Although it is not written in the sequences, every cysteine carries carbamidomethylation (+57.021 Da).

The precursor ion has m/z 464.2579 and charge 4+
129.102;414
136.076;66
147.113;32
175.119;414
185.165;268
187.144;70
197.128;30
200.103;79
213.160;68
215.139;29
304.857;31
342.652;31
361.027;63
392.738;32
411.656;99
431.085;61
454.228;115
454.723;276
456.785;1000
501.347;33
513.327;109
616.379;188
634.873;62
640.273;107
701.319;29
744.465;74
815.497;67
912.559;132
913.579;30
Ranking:
1) LTNQEDQLPAKDVVRK [99%]
PTMs: none; Error: +1.0 ppm; Matched intensity: 60%; Bond coverage: 10 of 15; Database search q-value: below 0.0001; Taxon: Pseudomonas putida
Fragment matches:
y1-H2O: 129.102
y1: 147.113
a2: 187.144
b2-H2O: 197.128
b2: 215.139
y8+++: 304.857
internal-DQLP: 454.228
y8++: 456.785
y4: 501.347
y9++: 513.327
y5: 616.379
y11++: 634.873
b6: 701.319
y6: 744.465
y7: 815.497
y8: 912.559

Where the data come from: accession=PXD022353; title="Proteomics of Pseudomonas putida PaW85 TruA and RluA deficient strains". The sample derives from Pseudomonas putida KT2440. Conditions of this sample: strain: PaW85 (KT2440 isogenic); material: whole cells; genotype: wild type; medium: M9 glucose + casamino acids; time: mid-log phase. Proteolysis was carried out with trypsin. The mass spectrometer was LTQ Orbitrap XL.